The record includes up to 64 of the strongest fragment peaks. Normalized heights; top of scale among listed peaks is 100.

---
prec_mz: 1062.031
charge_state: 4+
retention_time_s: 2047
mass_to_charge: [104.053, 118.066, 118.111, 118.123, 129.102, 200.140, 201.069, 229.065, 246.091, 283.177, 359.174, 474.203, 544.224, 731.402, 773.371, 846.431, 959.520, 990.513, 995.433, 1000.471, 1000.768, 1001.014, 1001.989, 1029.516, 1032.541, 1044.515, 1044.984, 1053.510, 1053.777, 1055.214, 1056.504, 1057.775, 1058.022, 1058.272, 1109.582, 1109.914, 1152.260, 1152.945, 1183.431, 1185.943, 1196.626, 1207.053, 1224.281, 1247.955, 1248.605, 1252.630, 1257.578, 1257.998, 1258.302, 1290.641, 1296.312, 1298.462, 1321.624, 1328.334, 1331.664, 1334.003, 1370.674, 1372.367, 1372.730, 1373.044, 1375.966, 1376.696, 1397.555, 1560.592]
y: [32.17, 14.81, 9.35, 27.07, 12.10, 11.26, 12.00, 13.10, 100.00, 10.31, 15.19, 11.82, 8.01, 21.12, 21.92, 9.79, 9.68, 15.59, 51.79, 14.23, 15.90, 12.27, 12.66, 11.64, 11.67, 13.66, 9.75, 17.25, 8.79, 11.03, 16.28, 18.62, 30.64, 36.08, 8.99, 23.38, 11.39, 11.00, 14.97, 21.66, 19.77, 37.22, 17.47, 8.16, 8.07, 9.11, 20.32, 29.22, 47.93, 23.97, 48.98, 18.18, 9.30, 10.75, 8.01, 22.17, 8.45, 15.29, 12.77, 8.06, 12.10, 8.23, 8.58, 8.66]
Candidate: MNIDTDTQYAFTRPIVSHMC[Propionamide]EHINGVLKIDGEVGNKK
P(correct): 25%
Could also be: another sequence or form (prob. 75%)
Precursor neutral mass: 4244.095 Da
Peaks accounted for: 104.053 is immonium M, 129.102 is y1-H2O, 229.065 is b2-NH3, 246.091 is b2, 359.174 is b3, 474.203 is b4, 731.402 is y7, 846.431 is y8, 959.520 is y9, 1053.510 is b27³⁺, 1055.214 is y28³⁺, 1057.775 is parent-NH3⁴⁺, 1058.022 is parent-NH3⁴⁺+i, 1058.272 is parent-NH3⁴⁺+2i, 1109.582 is y29³⁺, 1109.914 is y29³⁺+i, 1152.260 is y30³⁺, 1185.943 is y31³⁺, 1224.281 is y32³⁺, 1296.312 is y34³⁺, 1334.003 is y35³⁺

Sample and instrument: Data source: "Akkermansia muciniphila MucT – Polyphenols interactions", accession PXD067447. The specimen is from Akkermansia muciniphila ATCC BAA-835. The sample: strain: MucT (ATCC BAA-835); material: cells; medium: basal medium; treatment: vehicle control; time: 12 h. The digestion used trypsin. Fragmentation by HCD; spectra measured on Orbitrap Exploris 480.